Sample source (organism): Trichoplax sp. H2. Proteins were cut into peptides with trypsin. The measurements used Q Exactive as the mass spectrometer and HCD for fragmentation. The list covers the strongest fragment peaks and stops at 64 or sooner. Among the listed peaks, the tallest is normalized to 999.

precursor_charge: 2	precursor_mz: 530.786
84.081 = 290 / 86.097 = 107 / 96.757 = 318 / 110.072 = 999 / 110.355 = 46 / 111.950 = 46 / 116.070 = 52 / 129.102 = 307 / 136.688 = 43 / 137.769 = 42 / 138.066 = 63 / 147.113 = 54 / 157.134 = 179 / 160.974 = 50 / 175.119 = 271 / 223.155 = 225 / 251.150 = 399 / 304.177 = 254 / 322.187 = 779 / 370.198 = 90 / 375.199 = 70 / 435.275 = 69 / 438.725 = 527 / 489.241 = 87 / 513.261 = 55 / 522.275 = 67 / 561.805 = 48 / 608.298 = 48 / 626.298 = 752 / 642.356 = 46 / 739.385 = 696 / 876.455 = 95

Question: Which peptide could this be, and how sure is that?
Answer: ALHLHNAER (99%)

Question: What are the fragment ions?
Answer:
175.119 → y1
375.199 → y3
489.241 → y4
626.298 → y5
739.385 → y6
370.198 → y6++
438.725 → y7++
322.187 → b3
435.275 → b4
304.177 → b3-H2O
157.134 → a2
522.275 → parent-NH3++
223.155 → internal-LH-CO
251.150 → internal-LH
86.097 → imm. L/I
110.072 → imm. H

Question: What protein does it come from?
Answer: peptidylprolyl isomerase (TRIADDRAFT_51478, B3RJB5, Trichoplax adhaerens), residues 389 to 397.

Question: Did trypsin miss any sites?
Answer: No.